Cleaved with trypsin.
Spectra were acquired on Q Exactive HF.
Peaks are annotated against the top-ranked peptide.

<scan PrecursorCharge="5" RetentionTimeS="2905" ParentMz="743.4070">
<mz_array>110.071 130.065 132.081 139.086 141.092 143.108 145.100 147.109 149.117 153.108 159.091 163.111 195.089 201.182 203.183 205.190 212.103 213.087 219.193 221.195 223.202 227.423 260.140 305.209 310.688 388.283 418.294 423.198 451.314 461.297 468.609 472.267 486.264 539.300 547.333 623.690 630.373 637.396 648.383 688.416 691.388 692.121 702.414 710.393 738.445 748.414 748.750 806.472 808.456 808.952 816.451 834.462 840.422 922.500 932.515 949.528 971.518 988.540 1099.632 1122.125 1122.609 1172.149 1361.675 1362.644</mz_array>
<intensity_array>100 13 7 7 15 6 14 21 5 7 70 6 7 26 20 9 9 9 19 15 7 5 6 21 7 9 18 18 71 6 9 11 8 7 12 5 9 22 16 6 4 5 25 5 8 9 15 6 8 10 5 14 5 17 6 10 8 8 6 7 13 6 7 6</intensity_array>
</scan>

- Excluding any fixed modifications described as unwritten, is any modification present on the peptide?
  Yes. To report: an iTRAQ 8-plex tag on the N-terminus, an iTRAQ 8-plex tag on K6 and an iTRAQ 8-plex tag on K24.

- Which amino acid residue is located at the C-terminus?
  It is lysine (K).

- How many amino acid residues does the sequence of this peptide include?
  24 amino acid residues.

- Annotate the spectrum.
  451.314 y1, 637.396 y2, 738.445 y3, 949.528 y5, 418.294 b1, 547.333 b2, 648.383 b3, 834.462 b4, 971.518 b5, 486.264 b5++, 702.414 b6++, 468.609 b6+++, 808.456 b8++, 539.300 b8+++, 710.393 b13+++, 1122.125 b14++, 748.414 b14+++, 310.688 y2-NH3++, 932.515 y5-NH3, 630.373 b3-H2O, 816.451 b4-H2O, 806.472 a4, 212.103 internal PN, 213.087 internal PD, 423.198 internal HGLD, 110.071 imm. H, 159.091 imm. W, 305.209 intact tag, 748.750 b14+++ M+1, 808.952 b8++ M+1

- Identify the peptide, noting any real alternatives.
  [iTRAQ8plex]-IETWHK[iTRAQ8plex]PDLGTLENVHGLDPNTWK[iTRAQ8plex], near certain, 99%

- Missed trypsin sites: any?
  Zero.

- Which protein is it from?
  Phosphatidylinositol transfer protein beta isoform (PITPNB, A0A8C2R903), residues 111 to 134.